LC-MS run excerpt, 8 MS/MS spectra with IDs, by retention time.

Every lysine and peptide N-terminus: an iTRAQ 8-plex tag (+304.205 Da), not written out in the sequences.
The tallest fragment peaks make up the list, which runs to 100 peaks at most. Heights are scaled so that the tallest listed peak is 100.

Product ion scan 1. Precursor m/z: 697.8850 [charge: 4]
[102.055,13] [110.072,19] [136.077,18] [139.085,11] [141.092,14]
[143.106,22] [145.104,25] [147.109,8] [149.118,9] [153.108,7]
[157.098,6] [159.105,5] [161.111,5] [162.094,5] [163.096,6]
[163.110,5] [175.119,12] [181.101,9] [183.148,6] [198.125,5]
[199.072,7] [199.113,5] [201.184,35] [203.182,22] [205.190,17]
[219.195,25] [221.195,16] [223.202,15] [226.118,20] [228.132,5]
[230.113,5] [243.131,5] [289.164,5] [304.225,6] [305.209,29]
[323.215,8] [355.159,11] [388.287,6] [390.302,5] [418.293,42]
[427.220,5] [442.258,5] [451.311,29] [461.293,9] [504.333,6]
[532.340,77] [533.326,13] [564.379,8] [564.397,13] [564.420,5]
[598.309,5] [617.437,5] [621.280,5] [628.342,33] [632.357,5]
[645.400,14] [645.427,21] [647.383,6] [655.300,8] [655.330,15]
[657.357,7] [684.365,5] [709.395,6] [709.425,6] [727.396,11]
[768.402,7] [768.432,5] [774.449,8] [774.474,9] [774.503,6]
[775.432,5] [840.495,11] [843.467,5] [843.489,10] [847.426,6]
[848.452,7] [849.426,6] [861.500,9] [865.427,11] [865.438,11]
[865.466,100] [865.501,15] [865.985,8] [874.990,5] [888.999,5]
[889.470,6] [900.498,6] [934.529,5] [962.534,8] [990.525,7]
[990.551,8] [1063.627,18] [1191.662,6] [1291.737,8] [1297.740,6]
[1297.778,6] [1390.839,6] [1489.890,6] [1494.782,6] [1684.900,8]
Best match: INLESEPQEFKPIGTAHNR
Confidence: 99%
Cleavages seen: 13 of 18; Protein match: PDZ and LIM domain protein 3 (PDLIM3, A0ABI7X357)
Peak labels: 102.055 = immonium E | 110.072 = immonium H | 175.119 = y1 | 230.113 = internal GTA | 289.164 = y2 | 355.159 = internal EPQ | 390.302 = a1 | 418.293 = b1 | 532.340 = b2 | 598.309 = y5 | 617.437 = a3 | 645.427 = b3 | 655.330 = y6 | 709.425 = internal EFK | 768.402 = y7 | 774.474 = b4 | 843.489 = b5-H2O | 848.452 = y8-NH3 | 861.500 = b5 | 865.466 = y8 | 934.529 = internal PQEFK | 962.534 = b11 2+ | 990.551 = b6 | 1297.778 = y9 | 1684.900 = y12-NH3

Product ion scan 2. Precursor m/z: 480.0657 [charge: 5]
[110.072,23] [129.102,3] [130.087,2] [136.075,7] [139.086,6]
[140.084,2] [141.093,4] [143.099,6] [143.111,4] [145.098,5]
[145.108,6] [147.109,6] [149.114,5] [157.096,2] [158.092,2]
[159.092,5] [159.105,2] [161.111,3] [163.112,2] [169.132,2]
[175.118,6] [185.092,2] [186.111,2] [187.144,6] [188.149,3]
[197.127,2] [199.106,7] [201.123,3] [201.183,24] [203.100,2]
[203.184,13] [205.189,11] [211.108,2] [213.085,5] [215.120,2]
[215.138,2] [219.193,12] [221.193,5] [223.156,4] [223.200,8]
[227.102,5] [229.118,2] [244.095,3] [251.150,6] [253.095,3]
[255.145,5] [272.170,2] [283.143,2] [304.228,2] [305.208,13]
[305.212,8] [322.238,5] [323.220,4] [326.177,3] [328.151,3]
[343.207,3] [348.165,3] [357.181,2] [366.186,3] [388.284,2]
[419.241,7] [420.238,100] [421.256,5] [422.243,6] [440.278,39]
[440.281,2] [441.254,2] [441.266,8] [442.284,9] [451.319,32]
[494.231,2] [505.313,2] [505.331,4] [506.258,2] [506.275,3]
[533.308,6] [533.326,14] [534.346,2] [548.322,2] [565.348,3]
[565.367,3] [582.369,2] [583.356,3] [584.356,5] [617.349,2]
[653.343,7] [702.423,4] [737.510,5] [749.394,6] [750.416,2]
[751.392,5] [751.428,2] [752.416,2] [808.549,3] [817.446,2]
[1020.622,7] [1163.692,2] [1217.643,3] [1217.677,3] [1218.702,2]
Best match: DLPETLNELHLDHNK
Confidence: 90%
Cleavages seen: 6 of 14; Protein match: Biglycan (ATP2B3, A0ABI7VSF1)
Peak labels: 110.072 = immonium H | 305.212 = whole tag | 328.151 = internal PET | 420.238 = b1 | 451.319 = y1 | 505.331 = a2 | 533.326 = b2 | 565.367 = y2 | 702.423 = y3 | 817.446 = y4

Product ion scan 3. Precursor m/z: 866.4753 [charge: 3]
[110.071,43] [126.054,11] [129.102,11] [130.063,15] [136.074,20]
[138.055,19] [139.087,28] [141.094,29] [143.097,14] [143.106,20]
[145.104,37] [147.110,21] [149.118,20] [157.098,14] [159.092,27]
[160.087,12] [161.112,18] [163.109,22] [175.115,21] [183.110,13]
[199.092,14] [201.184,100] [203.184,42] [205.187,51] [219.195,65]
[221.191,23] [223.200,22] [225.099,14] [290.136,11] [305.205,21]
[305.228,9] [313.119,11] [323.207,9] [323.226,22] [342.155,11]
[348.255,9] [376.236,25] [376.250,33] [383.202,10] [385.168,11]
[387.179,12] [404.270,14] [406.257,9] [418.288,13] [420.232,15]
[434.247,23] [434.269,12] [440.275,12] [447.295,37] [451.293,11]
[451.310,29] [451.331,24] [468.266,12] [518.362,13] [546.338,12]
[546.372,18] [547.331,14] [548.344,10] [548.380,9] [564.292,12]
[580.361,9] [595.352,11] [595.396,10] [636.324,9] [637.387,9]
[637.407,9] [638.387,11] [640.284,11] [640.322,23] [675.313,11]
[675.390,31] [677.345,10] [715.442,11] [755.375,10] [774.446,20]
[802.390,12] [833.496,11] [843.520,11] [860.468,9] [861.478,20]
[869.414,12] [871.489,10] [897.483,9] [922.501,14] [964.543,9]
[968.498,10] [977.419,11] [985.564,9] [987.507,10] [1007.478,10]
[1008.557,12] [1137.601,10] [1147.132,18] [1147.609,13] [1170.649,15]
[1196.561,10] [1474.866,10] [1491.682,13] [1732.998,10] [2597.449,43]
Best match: AAVEWFDGKDFQGSK
Confidence: 90%
Cleavages seen: 7 of 14; Protein match: EWS RNA binding protein 1 (EWSR1, A0ABI8AGJ4)
Peak labels: 159.092 = immonium W | 348.255 = a1 | 376.250 = b1 | 447.295 = b2 | 451.310 = y1 | 518.362 = a3 | 675.390 = b4 | 860.468 = precursor-H2O 3+ | 861.478 = b5 | 968.498 = y6-NH3 | 1008.557 = b6 | 1474.866 = y8

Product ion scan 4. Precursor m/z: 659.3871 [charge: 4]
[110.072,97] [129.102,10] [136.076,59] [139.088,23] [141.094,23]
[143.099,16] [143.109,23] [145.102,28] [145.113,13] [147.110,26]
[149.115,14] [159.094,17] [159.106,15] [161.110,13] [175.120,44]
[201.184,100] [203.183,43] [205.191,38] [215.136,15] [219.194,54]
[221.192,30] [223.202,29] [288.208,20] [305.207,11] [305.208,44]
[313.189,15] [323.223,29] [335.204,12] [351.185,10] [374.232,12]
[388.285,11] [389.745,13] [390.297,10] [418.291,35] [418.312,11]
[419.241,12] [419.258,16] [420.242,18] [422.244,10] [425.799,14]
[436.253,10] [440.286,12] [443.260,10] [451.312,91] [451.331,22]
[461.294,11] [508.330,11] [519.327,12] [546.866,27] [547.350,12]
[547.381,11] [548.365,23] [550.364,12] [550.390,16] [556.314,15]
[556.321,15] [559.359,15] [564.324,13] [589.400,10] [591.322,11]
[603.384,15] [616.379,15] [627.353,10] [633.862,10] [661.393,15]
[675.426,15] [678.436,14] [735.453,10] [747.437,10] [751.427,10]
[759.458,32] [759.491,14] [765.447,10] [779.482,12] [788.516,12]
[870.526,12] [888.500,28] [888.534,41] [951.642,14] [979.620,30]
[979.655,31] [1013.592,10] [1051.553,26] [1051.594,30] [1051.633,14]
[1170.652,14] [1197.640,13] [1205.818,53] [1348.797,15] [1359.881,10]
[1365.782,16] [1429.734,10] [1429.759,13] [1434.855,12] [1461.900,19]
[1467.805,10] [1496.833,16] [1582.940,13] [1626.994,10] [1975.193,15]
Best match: LKELIPGSHYEVTVVSVR
Confidence: 99%
Cleavages seen: 11 of 17; Protein match: Tenascin XB (TNXB, A0ABI7YZP1)
Peak labels: 110.072 = immonium H | 136.076 = immonium Y | 175.120 = y1 | 390.297 = a1 | 418.291 = b1 | 425.799 = b2 2+ | 436.253 = y8-NH3 2+ | 443.260 = y4-NH3 | 546.866 = b4 2+ | 559.359 = y5 | 759.458 = y7 | 788.516 = internal KELI | 888.500 = y8 | 951.642 = a3 | 979.655 = b3 | 1051.594 = y9 | 1205.818 = b5 | 1359.881 = b7 | 1429.734 = y13

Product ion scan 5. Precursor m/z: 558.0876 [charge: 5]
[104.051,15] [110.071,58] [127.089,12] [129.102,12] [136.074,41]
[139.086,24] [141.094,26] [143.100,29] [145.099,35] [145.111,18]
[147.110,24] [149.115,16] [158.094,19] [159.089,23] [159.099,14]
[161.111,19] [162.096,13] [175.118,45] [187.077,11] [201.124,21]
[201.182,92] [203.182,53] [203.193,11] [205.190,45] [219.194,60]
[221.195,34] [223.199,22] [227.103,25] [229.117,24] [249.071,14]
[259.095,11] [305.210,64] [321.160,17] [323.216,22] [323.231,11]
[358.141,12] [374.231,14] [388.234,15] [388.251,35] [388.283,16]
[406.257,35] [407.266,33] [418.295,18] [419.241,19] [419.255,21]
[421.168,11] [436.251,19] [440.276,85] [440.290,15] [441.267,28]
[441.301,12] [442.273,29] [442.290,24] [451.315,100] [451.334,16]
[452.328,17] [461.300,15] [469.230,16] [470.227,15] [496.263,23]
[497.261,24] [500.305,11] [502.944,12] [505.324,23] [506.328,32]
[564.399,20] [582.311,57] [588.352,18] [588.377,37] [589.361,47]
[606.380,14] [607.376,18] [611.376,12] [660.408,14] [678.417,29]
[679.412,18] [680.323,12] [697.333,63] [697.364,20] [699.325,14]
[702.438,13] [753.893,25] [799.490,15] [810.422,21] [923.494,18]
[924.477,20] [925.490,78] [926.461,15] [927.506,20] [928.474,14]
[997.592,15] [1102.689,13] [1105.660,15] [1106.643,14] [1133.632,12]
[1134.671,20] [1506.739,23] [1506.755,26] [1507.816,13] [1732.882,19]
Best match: MKEHQEDPEMLIDLMYR
Confidence: 99%
Cleavages seen: 11 of 16
Peak labels: 104.051 = immonium M | 110.071 = immonium H | 136.074 = immonium Y | 158.094 = y1-NH3 | 175.118 = y1 | 305.210 = whole tag | 321.160 = y2-NH3 | 358.141 = internal PEM | 436.251 = b1 | 469.230 = y3 | 582.311 = y4 | 697.333 = y5 | 697.364 = b12 3+ | 753.893 = b7 2+ | 810.422 = y6 | 923.494 = y7 | 997.592 = b3 | 1134.671 = b4 | 1506.755 = b7 | 1732.882 = b9

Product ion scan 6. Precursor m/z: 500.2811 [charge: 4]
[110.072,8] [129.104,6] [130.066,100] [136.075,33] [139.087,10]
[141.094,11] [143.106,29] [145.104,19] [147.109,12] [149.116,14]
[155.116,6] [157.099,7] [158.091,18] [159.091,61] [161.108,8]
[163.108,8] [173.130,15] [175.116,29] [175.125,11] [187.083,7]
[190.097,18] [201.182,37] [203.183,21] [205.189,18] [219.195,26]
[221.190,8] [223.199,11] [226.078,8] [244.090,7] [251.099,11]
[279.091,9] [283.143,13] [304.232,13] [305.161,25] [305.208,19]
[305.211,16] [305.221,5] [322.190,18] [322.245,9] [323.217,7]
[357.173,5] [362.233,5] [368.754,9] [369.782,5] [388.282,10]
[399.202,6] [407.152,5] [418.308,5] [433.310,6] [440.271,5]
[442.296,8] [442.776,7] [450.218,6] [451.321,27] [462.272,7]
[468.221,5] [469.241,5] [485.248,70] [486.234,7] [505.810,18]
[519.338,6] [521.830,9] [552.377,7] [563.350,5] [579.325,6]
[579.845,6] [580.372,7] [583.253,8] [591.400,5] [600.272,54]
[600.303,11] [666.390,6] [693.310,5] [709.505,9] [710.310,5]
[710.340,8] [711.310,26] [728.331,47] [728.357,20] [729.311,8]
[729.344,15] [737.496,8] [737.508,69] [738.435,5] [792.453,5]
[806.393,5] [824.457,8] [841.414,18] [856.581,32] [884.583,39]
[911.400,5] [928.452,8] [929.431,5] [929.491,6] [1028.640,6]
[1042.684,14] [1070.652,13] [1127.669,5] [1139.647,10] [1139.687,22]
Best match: KFWSLQDYFR
Confidence: 99%
Cleavages seen: 9 of 9; Protein match: Death domain-containing protein (THOC1, A0ABI7WM26)
Peak labels: 136.075 = immonium Y | 158.091 = y1-NH3 | 159.091 = immonium W | 175.116 = y1 | 244.090 = internal QD | 305.161 = y2-NH3 | 305.211 = whole tag | 322.190 = y2 | 357.173 = internal LQD | 407.152 = internal QDY | 468.221 = y3-NH3 | 485.248 = y3 | 583.253 = y4-NH3 | 600.272 = y4 | 709.505 = a1 | 711.310 = y5-NH3 | 728.331 = y5 | 737.508 = b1 | 841.414 = y6 | 856.581 = a2 | 884.583 = b2 | 928.452 = y7 | 1070.652 = b3 | 1139.687 = b4-H2O

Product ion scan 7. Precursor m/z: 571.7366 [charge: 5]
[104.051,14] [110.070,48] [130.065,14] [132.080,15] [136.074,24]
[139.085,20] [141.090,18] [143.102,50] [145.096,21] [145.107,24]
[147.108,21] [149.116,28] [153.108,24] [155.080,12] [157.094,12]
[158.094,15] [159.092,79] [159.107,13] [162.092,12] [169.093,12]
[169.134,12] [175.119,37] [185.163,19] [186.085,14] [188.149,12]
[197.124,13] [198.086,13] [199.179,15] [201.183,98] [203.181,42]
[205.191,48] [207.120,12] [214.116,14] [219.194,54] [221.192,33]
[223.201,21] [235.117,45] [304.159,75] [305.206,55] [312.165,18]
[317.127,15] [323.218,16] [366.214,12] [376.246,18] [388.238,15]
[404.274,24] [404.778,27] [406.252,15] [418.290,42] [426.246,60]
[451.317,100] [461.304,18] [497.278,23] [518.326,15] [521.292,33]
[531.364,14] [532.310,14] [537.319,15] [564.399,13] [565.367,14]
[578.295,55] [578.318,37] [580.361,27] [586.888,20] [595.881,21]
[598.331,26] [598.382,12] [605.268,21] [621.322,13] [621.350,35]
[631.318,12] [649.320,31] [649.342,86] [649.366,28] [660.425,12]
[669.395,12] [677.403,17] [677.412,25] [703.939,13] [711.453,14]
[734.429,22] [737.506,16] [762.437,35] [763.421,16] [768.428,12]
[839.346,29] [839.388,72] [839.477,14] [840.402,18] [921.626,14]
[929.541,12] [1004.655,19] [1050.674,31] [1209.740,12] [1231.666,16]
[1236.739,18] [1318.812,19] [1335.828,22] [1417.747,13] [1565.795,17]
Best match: KLAEWVAIQSVSAWPEK
Confidence: 90%
Cleavages seen: 9 of 16; Protein match: Cytosolic non-specific dipeptidase (CNDP2, A0ABI7X4T6)
Peak labels: 159.092 = immonium W | 451.317 = y1 | 580.361 = y2 | 677.412 = y3 | 703.939 = b7 2+ | 737.506 = b1 | 921.626 = b3 | 1050.674 = b4 | 1236.739 = b5 | 1318.812 = b6-NH3 | 1335.828 = b6

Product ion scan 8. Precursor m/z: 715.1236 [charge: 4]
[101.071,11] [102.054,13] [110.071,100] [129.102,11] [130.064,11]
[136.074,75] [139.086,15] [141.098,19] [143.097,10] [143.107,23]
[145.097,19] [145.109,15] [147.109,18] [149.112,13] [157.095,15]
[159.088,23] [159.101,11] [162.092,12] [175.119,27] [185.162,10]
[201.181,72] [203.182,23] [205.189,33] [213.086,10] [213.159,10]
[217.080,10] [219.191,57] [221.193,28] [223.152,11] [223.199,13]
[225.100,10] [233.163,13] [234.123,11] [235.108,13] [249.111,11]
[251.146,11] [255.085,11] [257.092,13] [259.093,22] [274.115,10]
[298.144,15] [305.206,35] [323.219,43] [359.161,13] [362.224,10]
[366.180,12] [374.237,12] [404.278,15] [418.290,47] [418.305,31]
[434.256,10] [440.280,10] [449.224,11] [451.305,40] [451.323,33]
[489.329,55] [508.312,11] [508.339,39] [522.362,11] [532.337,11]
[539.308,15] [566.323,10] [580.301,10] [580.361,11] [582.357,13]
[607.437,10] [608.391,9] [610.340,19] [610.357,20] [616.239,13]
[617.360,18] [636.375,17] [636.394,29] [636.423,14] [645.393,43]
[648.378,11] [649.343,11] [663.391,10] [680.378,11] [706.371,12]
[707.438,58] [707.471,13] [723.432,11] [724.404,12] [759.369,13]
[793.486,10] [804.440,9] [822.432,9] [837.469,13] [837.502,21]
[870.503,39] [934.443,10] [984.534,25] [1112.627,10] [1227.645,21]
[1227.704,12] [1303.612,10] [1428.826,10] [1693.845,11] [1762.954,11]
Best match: LAFAYLEDLHSEFDEQHGK
Confidence: 90%
Cleavages seen: 12 of 18; Protein match: Vesicle-trafficking protein SEC22b (SEC22B, A0ABI8AGX0)
Peak labels: 101.071 = immonium Q | 102.054 = immonium E | 110.071 = immonium H | 136.074 = immonium Y | 418.290 = b1 | 451.323 = y1 | 489.329 = b2 | 508.339 = y2 | 636.394 = b3 | 645.393 = y3 | 707.438 = b4 | 759.369 = y10 2+ | 870.503 = b5 | 1112.627 = b7 | 1227.645 = b8 | 1693.845 = b12

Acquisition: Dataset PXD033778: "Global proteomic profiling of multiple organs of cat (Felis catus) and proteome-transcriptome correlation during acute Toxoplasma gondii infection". Organism(s): Felis catus. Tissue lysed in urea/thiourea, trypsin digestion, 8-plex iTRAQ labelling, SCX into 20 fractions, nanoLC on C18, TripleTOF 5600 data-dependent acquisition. Recorded for this sample: time: 7 days post-infection. Enzyme used for proteolysis: trypsin. Acquisition instrument: TripleTOF 5600.